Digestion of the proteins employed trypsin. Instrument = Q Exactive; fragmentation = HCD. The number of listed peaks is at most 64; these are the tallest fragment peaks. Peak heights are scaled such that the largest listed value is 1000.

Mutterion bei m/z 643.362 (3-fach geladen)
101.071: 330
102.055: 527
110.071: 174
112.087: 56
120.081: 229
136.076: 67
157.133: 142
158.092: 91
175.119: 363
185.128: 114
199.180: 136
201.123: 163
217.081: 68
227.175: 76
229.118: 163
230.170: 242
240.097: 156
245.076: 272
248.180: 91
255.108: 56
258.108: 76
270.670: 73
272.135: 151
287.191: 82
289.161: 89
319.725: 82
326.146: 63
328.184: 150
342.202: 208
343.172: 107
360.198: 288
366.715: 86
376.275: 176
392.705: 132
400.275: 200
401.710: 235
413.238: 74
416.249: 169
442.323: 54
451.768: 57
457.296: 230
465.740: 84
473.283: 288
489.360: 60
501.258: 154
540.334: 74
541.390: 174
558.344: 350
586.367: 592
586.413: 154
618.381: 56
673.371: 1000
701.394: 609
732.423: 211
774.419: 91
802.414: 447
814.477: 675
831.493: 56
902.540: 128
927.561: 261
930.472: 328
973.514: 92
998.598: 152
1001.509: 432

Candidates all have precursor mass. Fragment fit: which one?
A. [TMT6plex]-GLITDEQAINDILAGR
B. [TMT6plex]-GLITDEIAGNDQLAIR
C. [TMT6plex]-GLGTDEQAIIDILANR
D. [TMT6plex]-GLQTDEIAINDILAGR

Which one? C, [TMT6plex]-GLGTDEQAIIDILANR.

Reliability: 99%
Fragment matches: 101.07 (imm(Q)), 102.06 (imm(E)), 112.09 (imm(R-17)), 157.13 (int(AI-28)), 158.09 (y1-17), 175.12 (y1), 185.13 (int(AI)), 199.18 (int(II-28)), 201.12 (int(ID-28)), 217.08 (int(TD)), 227.18 (int(II)), 229.12 (int(ID)), 230.17 (cleaved tag), 240.10 (int(EQ-18)), 245.08 (int(DE)), 258.11 (int(EQ)), 272.14 (y2-17), 287.19 (b1), 289.16 (y2), 342.20 (int(IID)), 343.17 (y3-17), 360.20 (y3), 400.28 (b2), 413.24 (int(AIID)), 457.30 (b3), 473.28 (y4), 540.33 (b4-18), 558.34 (b4), 586.37 (y5), 673.37 (b5), 701.39 (y6), 774.42 (a6), 802.41 (b6), 814.48 (y7), 927.56 (y8), 930.47 (b7), 973.51 (a8), 998.60 (y9), 1001.51 (b8)